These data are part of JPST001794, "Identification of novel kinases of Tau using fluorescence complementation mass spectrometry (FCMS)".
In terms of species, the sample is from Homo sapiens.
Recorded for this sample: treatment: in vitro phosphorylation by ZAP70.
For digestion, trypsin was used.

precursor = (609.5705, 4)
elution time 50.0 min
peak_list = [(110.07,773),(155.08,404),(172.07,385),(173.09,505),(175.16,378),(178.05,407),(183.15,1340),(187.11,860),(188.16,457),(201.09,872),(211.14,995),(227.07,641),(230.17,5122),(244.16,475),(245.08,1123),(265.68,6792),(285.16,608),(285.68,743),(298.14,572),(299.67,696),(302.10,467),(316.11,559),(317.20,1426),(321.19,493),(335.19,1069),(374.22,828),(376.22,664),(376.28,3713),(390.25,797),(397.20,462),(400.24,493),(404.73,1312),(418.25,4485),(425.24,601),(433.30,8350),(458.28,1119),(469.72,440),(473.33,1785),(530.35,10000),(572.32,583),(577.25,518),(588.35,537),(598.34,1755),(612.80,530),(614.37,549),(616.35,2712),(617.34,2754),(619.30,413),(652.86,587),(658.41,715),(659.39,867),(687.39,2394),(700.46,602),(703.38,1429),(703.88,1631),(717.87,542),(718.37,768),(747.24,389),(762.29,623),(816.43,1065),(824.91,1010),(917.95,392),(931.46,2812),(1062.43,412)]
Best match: [TMT6plex]-STPTAEDVTAPLVDEGAPGK[TMT6plex], carrying a sodium ion in place of a proton (+21.982 Da) at an undetermined site
Assignment confidence: 90%
Next best: none
From protein: Microtubule-associated protein tau (MAPT, P10636); Species: Homo sapiens; Measured neutral mass: 2434.253 Da
Assigned peaks: 155.08 [int PG], 173.09 [int TA], 183.15 [int PL-CO], 201.09 [int AE], 211.14 [int PL], 227.07 [int ED-H2O], 230.17 [tag ion], 245.08 [int ED], 265.68 [y3(2+)], 316.11 [int AED], 317.20 [b1], 321.19 [y5-NH3(2+)], 376.28 [y1], 390.25 [a2], 400.24 [b2-H2O], 418.25 [b2], 433.30 [y2], 530.35 [y3], 588.35 [a4], 598.34 [b4-H2O], 616.35 [b4], 617.34 [y10(2+)], 652.86 [y11(2+)], 658.41 [y5], 659.39 [a5], 687.39 [b5], 703.38 [y12(2+)], 703.88 [y12(2+) iso1], 816.43 [b6], 931.46 [b7]